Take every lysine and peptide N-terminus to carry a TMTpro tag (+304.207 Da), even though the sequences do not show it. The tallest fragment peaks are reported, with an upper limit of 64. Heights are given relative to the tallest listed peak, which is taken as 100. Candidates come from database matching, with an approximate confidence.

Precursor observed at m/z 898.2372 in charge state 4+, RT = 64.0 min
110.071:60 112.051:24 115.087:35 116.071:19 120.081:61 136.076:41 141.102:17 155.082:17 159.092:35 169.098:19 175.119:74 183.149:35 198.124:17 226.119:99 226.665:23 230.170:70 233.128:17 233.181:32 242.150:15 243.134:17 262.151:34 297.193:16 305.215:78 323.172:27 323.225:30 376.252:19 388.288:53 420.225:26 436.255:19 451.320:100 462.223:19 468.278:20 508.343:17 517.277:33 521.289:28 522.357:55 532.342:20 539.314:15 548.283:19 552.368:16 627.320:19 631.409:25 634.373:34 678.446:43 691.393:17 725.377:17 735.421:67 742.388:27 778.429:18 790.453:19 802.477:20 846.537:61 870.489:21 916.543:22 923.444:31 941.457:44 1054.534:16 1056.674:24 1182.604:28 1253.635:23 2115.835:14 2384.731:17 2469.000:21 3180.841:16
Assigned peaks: Y immonium (136.076); W immonium (159.092); internal GAP (226.119); cleaved tag (305.215); internal PQP (323.172); internal PQPP (420.225); internal PQPL (436.255); y1 (451.320); b1 (468.278); internal PQPPP (517.277); y2 (522.357); b2 (539.314); internal PPQPQ (548.283); y4 (678.446); b4 (725.377); y13++ (802.477); y6 (846.537); b6-H2O (923.444); b6 (941.457); b7 (1054.534); y8 (1056.674); b8 (1182.604); b9 (1253.635)
Putative IDs:
1) YAGEESLQAWGAPQPPPPQPQPLPAGVAK (very likely)
PTMs: only the fixed ones
Calculated monoisotopic mass: 3588.9226 Da
Explained intensity: 43%
Bond coverage: 13 of 28
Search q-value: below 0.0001
Species: Homo sapiens
Measured neutral mass: 3588.920 Da

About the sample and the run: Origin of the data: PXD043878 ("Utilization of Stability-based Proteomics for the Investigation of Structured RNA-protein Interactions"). Taxon: Homo sapiens. Experimental condition: strain: LNCaP; material: nuclear lysate. The enzyme used for digestion was trypsin. Tandem mass spectra were obtained on Orbitrap Exploris 480 by means of HCD fragmentation.